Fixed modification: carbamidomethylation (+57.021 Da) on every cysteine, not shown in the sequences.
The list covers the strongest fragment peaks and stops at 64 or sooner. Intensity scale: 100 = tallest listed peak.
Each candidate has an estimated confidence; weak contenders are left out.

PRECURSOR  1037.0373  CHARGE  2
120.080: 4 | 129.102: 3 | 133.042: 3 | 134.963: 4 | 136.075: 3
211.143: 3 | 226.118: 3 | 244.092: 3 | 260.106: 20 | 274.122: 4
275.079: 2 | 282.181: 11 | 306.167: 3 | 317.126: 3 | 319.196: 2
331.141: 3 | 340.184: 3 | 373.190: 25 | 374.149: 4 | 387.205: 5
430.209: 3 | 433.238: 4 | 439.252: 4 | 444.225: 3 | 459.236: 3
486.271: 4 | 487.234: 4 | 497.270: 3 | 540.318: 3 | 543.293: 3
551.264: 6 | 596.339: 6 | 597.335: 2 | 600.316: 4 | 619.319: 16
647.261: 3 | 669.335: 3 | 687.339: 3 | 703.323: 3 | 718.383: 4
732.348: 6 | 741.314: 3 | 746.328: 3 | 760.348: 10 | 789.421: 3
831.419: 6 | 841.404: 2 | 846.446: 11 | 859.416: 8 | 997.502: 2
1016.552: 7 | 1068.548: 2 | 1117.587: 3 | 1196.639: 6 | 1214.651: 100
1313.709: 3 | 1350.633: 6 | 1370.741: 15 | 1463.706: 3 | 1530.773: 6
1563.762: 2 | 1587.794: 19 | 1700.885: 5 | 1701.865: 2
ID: VCLLGCGVPTGLGAVWNTAK (99%)
Modifications: only the fixed ones
Monoisotopic mass: 2072.0547 Da
Precursor error: +2.6 ppm
Explained intensity: 75%
Bonds covered: 14 of 19
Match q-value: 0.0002
Neutral mass: 2072.060 Da
Matched peaks: 319.196 (y3), 433.238 (y4), 619.319 (y5), 718.383 (y6), 789.421 (y7), 846.446 (y8), 1016.552 (y10), 1214.651 (y12), 1313.709 (y13), 1370.741 (y14), 1530.773 (y15), 1587.794 (y16), 1700.885 (y17), 260.106 (b2), 373.190 (b3), 486.271 (b4), 543.293 (b5), 703.323 (b6), 760.348 (b7), 859.416 (b8), 129.102 (y1-H2O), 1196.639 (y12-H2O), 841.404 (b8-H2O), 732.348 (a7), 831.419 (a8), 274.122 (internal-CL), 275.079 (internal-GCG), 317.126 (internal-CGV), 331.141 (internal-LGC), 374.149 (internal-GCGV), 387.205 (internal-CLL), 444.225 (internal-CLLG), 497.270 (internal-PTGLGA), 133.042 (imm. C(cam))

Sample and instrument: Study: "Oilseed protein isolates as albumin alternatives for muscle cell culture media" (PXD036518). Peptides were produced with trypsin as the protease. MS instrument: Orbitrap Exploris 480 | fragmentation: HCD.